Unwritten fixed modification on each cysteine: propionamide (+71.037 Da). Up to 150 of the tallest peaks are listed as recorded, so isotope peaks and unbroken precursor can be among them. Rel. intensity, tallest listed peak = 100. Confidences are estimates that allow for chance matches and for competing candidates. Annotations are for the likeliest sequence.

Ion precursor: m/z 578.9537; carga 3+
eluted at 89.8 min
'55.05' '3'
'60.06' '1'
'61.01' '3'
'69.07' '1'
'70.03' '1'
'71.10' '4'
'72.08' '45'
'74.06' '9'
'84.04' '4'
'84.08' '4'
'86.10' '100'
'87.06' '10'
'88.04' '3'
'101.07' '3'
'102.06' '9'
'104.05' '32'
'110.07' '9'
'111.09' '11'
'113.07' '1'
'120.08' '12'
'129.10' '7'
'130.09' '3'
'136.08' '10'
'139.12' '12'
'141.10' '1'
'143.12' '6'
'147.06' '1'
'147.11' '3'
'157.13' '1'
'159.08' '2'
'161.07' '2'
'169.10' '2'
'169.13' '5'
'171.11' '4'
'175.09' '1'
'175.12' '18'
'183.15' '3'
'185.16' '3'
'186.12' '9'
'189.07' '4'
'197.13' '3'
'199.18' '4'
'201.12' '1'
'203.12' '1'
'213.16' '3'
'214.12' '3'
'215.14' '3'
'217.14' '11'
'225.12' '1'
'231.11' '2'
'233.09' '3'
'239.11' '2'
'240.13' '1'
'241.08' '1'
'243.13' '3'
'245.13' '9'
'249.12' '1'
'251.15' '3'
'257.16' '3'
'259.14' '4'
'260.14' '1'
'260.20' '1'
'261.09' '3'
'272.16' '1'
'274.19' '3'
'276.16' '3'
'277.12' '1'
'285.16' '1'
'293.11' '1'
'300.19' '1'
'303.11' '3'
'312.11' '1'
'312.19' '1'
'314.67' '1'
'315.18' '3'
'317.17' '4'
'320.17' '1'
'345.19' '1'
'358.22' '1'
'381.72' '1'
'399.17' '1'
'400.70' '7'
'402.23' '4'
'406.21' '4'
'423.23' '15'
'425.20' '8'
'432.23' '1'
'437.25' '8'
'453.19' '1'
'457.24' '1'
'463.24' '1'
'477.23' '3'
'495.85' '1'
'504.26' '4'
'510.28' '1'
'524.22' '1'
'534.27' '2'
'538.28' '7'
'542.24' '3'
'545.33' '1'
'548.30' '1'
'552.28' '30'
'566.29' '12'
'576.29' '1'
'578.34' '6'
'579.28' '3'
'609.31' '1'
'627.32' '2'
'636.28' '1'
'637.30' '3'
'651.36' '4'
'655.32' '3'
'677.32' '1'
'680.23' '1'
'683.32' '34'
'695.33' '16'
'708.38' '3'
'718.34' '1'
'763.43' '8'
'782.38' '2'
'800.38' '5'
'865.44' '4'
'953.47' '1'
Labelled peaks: 72.08 -> Imm-V; 74.06 -> Imm-T; 84.04 -> Imm-E-H2O; 86.10 -> Imm-L/I; 87.06 -> Imm-N; 102.06 -> Imm-E; 104.05 -> Imm-M; 110.07 -> Imm-H; 120.08 -> Imm-F; 143.12 -> LG-CO internal; 161.07 -> GM-CO internal; 171.11 -> LG internal; 175.12 -> y(1); 186.12 -> NV-CO internal; 189.07 -> GM internal; 203.12 -> VM-CO internal; 214.12 -> NV internal; 231.11 -> VM internal; 233.09 -> ME-CO internal; 249.12 -> FT internal; 251.15 -> HL internal; 259.14 -> y(2)-NH3; 260.14 -> y(2)-NH3 13C; 261.09 -> ME internal; 276.16 -> y(2); 277.12 -> EF internal; 303.11 -> GMN internal; 312.11 -> CH internal; 406.21 -> y(3)-NH3; 423.23 -> y(3); 425.20 -> b(3); 477.23 -> b(8)^2; 534.27 -> y(4)-H2O; 538.28 -> b(4); 552.28 -> y(4); 651.36 -> b(5); 683.32 -> y(5); 708.38 -> b(6); 782.38 -> y(6); 953.47 -> b(8)
Candidate: LCHLLGMNVMEFTR
How sure: very high
Molecular formula: C75H123N21O20S3 | Matched intensity: 61% | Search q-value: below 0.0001 | From protein: Myosin-10 (MYH10, P35580) | Residues: 381-394 | Organism: Homo sapiens | Precursor neutral mass: 1733.839 Da | Order not fixed by the main ion series: L1-H3, M7-N8

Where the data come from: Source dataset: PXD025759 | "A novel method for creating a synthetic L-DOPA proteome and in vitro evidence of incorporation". Material from Homo sapiens was analysed. Proof-of-concept study creating L-DOPA-containing peptides by enzymatic tyrosinase conversion of a whole-proteome digest, to support detection of L-DOPA misincorporation into proteins. A pooled digest of untreated SH-SY5Y neuroblastoma cells was analysed unconverted and after tyrosinase conversion at three enzyme-to-peptide ratios. SH-SY5Y pellets lysed in urea/thiourea/C7BzO, reduced (TCEP), acrylamide-alkylated, trypsin digested, C18 cleaned; pooled digest reacted with tyrosinase (borate, ascorbate, hydroxylamine, 30 °C 4 h), 3 kDa filtered; nanoLC C18 140 min, Q Exactive Plus DDA top12. The sample: strain: SH-SY5Y; material: cell lysate tryptic digest (pooled, untreated cells); treatment: none (unconverted control digest); dose: none. The proteins were cleaved with trypsin.